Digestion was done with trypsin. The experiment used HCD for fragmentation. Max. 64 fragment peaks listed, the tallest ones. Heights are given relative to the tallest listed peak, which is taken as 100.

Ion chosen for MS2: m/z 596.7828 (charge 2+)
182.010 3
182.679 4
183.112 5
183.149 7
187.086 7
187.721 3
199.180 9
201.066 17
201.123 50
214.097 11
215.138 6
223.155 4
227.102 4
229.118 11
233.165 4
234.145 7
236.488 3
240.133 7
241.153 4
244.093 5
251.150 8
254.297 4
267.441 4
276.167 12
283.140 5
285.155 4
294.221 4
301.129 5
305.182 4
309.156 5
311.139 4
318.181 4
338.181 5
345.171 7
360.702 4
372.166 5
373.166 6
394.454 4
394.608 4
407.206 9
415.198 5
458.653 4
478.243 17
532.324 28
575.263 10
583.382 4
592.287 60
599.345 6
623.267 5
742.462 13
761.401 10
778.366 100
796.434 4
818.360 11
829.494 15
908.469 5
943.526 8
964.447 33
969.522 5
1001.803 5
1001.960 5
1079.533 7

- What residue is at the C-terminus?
  The residue is arginine (R).

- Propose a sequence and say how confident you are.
  1) DLWWNAMTR 99%

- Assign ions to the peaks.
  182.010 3 none
182.679 4 none
183.112 5 none
183.149 7 none
187.086 7 none
187.721 3 none
199.180 9 none
201.066 17 none
201.123 50 a2
214.097 11 none
215.138 6 none
223.155 4 none
227.102 4 none
229.118 11 b2
233.165 4 none
234.145 7 none
236.488 3 none
240.133 7 none
241.153 4 none
244.093 5 none
251.150 8 none
254.297 4 none
267.441 4 none
276.167 12 y2
283.140 5 none
285.155 4 none
294.221 4 none
301.129 5 internal WN
305.182 4 none
309.156 5 none
311.139 4 none
318.181 4 none
338.181 5 none
345.171 7 internal WW-28
360.702 4 none
372.166 5 internal WNA
373.166 6 internal WW
394.454 4 none
394.608 4 none
407.206 9 y3
415.198 5 b3
458.653 4 none
478.243 17 y4
532.324 28 none
575.263 10 y5-17
583.382 4 none
592.287 60 y5
599.345 6 none
623.267 5 none
742.462 13 none
761.401 10 none
778.366 100 y6
796.434 4 none
818.360 11 none
829.494 15 none
908.469 5 none
943.526 8 none
964.447 33 y7
969.522 5 none
1001.803 5 none
1001.960 5 none
1079.533 7 none